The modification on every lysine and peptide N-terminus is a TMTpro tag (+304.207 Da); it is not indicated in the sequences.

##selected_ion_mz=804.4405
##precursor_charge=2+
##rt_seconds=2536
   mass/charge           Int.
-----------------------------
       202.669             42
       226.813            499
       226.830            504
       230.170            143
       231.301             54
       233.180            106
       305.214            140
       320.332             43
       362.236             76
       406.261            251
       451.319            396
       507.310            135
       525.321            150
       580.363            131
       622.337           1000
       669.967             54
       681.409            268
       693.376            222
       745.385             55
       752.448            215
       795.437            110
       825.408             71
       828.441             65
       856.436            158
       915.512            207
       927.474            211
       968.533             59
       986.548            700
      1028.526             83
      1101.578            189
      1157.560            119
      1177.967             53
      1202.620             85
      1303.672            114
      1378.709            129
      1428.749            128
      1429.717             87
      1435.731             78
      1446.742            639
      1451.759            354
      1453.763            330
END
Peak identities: 451.32 is y1, 580.36 is y2, 681.41 is y3, 752.45 is y4, 915.51 is y5, 986.55 is y6, 1101.58 is y7, 1202.62 is y8, 406.26 is b1, 507.31 is b2, 622.34 is b3, 693.38 is b4, 856.44 is b5, 927.47 is b6, 1028.53 is b7, 1157.56 is b8, 968.53 is y6-H2O, 828.44 is a5, 795.44 is precursor-H2O++, 305.21 is intact tag
Candidate peptides:
- TTN(deam)AYATEK [99%]
Mods: deamidation on N3; Formula: C58[13C]14H116N12[15N]4O24; Calculated monoisotopic mass: 1606.8699 Da; Error: -2.2 ppm; Cleavages seen: 8 of 8; Organism: Bdellovibrio bacteriovorus

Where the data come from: Protease: trypsin. Instrument used: Orbitrap Fusion Lumos.